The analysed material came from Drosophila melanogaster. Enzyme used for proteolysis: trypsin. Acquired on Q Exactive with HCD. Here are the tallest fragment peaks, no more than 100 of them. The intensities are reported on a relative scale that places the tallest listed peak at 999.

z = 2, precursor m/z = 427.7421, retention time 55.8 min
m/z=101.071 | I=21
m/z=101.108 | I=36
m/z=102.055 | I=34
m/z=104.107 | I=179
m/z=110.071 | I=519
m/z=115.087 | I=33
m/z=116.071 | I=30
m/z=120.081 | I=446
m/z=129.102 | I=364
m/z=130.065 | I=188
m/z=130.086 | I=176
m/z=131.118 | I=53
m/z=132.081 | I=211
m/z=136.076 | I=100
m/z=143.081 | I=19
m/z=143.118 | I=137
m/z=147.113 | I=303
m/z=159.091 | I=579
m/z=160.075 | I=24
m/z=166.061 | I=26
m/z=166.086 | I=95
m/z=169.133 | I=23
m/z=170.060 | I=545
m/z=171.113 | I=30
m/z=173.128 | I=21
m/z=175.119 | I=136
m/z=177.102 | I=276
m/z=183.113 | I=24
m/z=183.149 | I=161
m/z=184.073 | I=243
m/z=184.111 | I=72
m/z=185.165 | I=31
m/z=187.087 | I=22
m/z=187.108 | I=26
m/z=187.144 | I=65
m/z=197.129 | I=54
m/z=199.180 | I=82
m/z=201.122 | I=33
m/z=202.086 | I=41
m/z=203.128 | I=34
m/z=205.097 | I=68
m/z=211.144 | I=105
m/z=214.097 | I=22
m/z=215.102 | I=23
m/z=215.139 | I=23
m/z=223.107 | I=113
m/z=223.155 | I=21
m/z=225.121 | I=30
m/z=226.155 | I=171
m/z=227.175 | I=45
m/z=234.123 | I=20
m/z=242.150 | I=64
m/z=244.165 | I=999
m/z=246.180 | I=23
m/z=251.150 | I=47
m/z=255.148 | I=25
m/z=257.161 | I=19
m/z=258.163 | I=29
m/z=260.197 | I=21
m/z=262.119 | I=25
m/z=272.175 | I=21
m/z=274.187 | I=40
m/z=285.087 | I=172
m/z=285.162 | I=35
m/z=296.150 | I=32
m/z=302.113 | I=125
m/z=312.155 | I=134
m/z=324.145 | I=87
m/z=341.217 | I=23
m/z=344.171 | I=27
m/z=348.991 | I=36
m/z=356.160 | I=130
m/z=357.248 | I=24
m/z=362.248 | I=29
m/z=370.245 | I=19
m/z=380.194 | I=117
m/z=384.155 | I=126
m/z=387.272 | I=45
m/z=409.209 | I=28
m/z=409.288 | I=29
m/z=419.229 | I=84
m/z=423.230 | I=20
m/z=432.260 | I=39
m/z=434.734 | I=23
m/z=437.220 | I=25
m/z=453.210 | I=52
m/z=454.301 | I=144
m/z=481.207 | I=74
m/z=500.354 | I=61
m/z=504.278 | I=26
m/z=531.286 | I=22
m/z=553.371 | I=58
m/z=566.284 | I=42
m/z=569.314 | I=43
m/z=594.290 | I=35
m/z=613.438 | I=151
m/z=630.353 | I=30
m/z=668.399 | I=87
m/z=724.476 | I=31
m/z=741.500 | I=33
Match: WDVPIPK
Match probability: 0.99
Calculated mass: 853.4698 Da | Share of listed intensity explained: 34% | Backbone bonds with an ion: 6 of 6 | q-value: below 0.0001 | Protein: Ribosome biogenesis protein NSA2 homolog (Ip259, O76994) | Order not fixed by the main ion series: none
Fragment ions: immonium K 101.108 | y1-H2O 129.102 | y1-NH3 130.086 | y1 147.113 | immonium W 159.091 | y2-H2O 226.155 | y2 244.165 | b2 302.113 | internal-DVP 312.155 | y3 357.248 | parent-NH3(2+) 419.229 | y4 454.301 | y5 553.371 | y6 668.399